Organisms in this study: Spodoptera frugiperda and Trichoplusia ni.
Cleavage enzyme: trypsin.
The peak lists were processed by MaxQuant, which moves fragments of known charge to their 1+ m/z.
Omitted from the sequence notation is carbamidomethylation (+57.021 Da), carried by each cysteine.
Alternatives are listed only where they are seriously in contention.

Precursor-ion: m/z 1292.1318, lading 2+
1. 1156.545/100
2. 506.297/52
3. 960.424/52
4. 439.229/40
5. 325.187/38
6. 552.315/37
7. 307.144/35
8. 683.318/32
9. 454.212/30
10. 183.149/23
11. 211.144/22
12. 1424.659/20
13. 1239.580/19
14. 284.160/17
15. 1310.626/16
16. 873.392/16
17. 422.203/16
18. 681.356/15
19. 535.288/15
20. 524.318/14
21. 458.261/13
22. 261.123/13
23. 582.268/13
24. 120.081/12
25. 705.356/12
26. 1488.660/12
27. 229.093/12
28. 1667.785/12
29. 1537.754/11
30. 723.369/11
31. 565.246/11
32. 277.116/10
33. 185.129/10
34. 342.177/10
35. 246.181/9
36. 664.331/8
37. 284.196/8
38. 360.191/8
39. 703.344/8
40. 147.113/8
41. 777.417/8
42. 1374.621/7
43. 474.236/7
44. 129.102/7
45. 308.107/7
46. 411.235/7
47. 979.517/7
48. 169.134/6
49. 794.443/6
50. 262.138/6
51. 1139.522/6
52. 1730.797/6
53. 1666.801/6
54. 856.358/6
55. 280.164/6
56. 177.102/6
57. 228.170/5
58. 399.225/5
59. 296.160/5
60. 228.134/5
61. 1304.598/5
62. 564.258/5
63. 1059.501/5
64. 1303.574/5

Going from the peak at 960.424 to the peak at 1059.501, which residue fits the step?
The interval measures 99.077 and matches valine (V), residue mass 99.068.

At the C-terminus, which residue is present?
Lysine, symbol K.

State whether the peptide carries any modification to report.
Yes. To be listed: oxidation on M13 and oxidation to kynurenine on W17.

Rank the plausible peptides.
1) TSLPLNNIELNAM[Oxidation]PVSW[Trp->Kynurenin]TQFCK, 90%

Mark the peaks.
imm(F) = 120.08 | y1-H2O = 129.10 | y1 = 147.11 | internal LP-CO = 183.15 | internal LP = 211.14 | internal LN = 228.13 | internal NN = 229.09 | b3-H2O = 284.16 | y2 = 307.14 | internal FC = 308.11 | internal PLN = 325.19 | internal LNN = 342.18 | b4 = 399.23 | internal PLNN = 439.23 | y3 = 454.21 | internal PVSW[Trp->Kynurenin] = 474.24 | internal PLNNI = 552.32 | y4-H2O = 564.26 | y4-NH3 = 565.25 | y4 = 582.27 | internal PLNNIE = 681.36 | y5 = 683.32 | internal PVSW[Trp->Kynurenin]TQ = 703.34 | b7-NH3 = 723.37 | y6-NH3 = 856.36 | y6 = 873.39 | y7 = 960.42 | y8 = 1059.50 | y9-NH3 = 1139.52 | y9 = 1156.55 | y10-CH4SO = 1239.58 | y10 = 1303.57 | y11-CH4SO = 1310.63 | y11 = 1374.62 | y12-CH4SO = 1424.66 | y12 = 1488.66 | y13-CH4SO = 1537.75 | y14 = 1730.80

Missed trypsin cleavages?
Zero missed sites.

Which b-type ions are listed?
b4.

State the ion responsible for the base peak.
The ion y9 accounts for m/z 1156.545: the last 9 residues (PVSWTQFCK), charge 1+.